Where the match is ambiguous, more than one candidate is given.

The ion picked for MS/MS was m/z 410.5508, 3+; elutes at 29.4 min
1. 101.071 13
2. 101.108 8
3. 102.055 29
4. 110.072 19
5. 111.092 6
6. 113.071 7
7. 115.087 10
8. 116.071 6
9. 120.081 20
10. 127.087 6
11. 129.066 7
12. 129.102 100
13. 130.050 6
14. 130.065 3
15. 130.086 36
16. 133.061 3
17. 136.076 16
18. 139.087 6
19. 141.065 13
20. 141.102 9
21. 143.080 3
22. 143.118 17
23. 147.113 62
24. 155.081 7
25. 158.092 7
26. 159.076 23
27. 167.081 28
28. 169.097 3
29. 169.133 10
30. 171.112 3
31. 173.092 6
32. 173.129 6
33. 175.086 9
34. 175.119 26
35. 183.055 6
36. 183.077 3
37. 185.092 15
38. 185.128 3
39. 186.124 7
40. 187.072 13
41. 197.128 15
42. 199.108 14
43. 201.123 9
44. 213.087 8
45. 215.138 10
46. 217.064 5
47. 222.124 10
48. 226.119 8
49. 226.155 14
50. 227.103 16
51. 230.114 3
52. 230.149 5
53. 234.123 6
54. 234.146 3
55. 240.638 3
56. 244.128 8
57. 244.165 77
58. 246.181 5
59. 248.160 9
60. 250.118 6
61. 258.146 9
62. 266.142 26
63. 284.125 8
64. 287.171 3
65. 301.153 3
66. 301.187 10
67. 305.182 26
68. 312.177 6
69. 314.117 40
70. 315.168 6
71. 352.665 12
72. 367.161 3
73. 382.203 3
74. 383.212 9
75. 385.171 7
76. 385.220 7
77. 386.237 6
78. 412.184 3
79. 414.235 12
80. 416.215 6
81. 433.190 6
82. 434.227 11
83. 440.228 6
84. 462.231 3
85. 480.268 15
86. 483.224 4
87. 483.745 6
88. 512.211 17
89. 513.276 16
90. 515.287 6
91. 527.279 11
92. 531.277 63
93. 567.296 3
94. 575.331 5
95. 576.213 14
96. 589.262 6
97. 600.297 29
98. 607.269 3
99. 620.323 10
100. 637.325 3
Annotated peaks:
  147.113 y1 +K
  248.160 y2 +T
  305.182 y3 +G
  434.227 y4 +E
  531.277 y5 +P
  266.142 y5 2+
  244.128 b2 +KD
  315.168 b3 +A
  414.235 b4 +V
  600.297 b6 +EG
  129.102 y1-H2O
  130.086 y1-NH3
  230.149 y2-H2O
  116.071 y2-NH3 2+
  416.215 y4-H2O
  226.119 b2-H2O
  227.103 b2-NH3
  199.108 b4-NH3 2+
  101.108 a1
  287.171 a3
  386.237 a4
  284.125 internal-PEG
  385.171 internal-PEGT
  102.055 imm E
Ranked matches: {"KDAVEGVPEGTK": "almost certain, 99%"}
Modified residues: none | Calculated monoisotopic mass: 1228.6299 Da | Bond coverage: 9 of 11 | Source protein: Antifreeze protein (D9Q98_007846, A0A9D4THN4) | Protein positions: 140-151 | Organism: Chlorella vulgaris | Precursor neutral mass: 1228.631 Da | Cleavage: one end was not made by the enzyme

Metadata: The sample analysed here came from Chlorella vulgaris. Digestion of the proteins employed trypsin. How were the spectra acquired? On Q Exactive, using HCD.